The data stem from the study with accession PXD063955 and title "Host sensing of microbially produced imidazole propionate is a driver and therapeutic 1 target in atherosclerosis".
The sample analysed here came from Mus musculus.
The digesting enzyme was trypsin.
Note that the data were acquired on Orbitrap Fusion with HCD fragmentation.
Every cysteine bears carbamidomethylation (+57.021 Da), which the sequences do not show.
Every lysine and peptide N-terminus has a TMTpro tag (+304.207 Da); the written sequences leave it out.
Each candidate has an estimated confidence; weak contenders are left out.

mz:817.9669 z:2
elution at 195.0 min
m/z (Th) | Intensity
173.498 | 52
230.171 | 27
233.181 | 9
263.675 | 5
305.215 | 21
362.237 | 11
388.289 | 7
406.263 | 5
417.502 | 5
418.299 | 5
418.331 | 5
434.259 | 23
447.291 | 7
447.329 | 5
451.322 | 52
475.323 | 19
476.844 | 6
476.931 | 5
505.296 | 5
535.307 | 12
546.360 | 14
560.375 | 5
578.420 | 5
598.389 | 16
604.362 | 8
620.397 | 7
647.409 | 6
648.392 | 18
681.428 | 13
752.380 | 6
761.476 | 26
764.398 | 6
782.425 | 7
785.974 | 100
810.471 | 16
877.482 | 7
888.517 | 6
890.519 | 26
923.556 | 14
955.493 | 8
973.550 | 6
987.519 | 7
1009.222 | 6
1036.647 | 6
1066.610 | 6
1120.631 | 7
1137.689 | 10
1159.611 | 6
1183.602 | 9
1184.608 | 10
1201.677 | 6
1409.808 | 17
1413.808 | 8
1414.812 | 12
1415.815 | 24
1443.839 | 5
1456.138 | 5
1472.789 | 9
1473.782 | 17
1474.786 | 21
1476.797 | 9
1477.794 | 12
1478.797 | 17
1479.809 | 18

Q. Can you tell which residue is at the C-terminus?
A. Lysine, i.e. K.

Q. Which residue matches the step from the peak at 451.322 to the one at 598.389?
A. The step is 147.067; phenylalanine (F) has residue mass 147.068 and matches it.

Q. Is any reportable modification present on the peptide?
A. Yes. The peptide carries the following: oxidation on M6.

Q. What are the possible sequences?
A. ETLLEM(ox)FK (99%)

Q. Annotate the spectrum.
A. y1 at 451.322, y2 at 598.389, y7 at 1201.677, b1 at 434.259, b2 at 535.307, b3 at 648.392, b4 at 761.476, b5 at 890.519, y3-CH4SO at 681.428, y4-CH4SO at 810.471, y5-CH4SO at 923.556, y6-CH4SO at 1036.647, y7-CH4SO at 1137.689, b6-CH4SO at 973.550, b7-CH4SO at 1120.631, a1 at 406.263, a3 at 620.397, precursor-CH4SO++ at 785.974, tag ion at 305.215

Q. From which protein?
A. Threonine--tRNA ligase 1, cytoplasmic (Tars1, Q9D0R2), residues 223 to 230.